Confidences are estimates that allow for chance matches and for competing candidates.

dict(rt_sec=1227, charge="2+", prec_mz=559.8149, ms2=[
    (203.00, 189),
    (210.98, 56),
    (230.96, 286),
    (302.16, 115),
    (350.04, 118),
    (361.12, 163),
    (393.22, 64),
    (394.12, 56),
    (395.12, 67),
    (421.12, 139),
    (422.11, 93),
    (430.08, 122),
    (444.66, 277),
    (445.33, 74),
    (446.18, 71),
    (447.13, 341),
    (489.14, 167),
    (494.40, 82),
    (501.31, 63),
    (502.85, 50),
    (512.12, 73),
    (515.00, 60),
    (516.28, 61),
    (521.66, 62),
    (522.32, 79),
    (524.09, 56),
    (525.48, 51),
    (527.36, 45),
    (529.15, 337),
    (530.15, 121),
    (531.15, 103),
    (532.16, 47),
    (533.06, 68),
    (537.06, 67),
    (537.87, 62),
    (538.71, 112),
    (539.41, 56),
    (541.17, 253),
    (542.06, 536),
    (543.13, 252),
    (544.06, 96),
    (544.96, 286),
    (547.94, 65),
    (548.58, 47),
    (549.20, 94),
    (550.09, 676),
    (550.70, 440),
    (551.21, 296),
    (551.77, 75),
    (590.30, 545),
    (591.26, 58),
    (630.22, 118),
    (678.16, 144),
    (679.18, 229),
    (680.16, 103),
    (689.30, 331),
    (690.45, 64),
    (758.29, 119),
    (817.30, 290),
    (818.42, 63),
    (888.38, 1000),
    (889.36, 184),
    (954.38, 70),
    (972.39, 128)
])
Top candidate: MVAQVTQTLK - 0.99
Monoisotopic mass: 1117.6165 Da
Precursor mass error: -1.1 ppm
Backbone bonds with an ion: 8 of 9
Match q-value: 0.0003
From protein: Apolipoprotein B-100 (APOB, P04114)
Location: 278-287
Precursor neutral mass: 1117.615 Da
Explained peaks: 361.12 [y3], 489.14 [y4], 590.30 [y5], 689.30 [y6], 817.30 [y7], 888.38 [y8], 444.66 [y8^2], 494.40 [y9^2], 230.96 [b2], 302.16 [b3], 430.08 [b4], 529.15 [b5], 630.22 [b6], 758.29 [b7], 972.39 [b9], 512.12 [b5-17], 954.38 [b9-18], 203.00 [a2], 550.70 [p-18^2], 530.15 [b5 isotope], 591.26 [y5 isotope], 690.45 [y6 isotope], 818.42 [y7 isotope], 889.36 [y8 isotope]

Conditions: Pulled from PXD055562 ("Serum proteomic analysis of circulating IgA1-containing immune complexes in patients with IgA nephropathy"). The sample derives from Homo sapiens. Proteolysis was carried out with trypsin. Analysis was carried out on LTQ Orbitrap Velos. MS2 resolution: low (0.5 m/z tolerance).